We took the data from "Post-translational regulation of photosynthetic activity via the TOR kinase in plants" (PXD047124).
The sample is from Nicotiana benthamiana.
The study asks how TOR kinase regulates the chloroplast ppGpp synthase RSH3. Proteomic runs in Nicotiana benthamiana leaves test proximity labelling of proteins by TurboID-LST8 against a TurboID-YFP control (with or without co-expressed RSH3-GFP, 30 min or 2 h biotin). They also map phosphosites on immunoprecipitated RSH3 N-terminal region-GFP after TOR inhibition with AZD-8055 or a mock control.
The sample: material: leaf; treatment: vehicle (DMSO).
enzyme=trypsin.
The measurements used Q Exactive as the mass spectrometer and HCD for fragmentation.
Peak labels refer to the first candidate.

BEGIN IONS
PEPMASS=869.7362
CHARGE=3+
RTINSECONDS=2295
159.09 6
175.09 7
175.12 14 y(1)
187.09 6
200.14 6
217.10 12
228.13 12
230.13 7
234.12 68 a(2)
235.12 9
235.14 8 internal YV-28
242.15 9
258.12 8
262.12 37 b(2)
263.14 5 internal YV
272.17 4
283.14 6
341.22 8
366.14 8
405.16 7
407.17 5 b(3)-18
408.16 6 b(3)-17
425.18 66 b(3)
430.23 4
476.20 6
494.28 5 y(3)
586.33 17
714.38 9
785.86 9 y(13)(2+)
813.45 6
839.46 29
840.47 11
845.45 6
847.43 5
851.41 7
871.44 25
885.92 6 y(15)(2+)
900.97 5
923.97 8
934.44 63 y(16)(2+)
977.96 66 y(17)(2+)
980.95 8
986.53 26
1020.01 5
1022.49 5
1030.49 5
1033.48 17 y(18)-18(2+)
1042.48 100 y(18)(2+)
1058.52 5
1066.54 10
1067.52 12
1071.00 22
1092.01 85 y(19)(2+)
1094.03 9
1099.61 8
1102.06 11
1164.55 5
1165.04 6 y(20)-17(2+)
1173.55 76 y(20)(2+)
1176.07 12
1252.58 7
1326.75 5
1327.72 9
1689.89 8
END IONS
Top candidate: NFYVESPSIAAMTESEVEEYRR (0.90)
PTMs: none
Molecular formula: C113H171N29O40S
Monoisotopic mass: 2606.1959 Da
Precursor mass error: -3.5 ppm
Explained intensity: 60%
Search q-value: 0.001
Protein match: RNA helicase (LOC107812893, A0A1S4BXI4)
Location: 59-80
Observed mass: 2606.187 Da
Order taken from the database: N1-F2, S8-I9, A10-E19, Y20-R21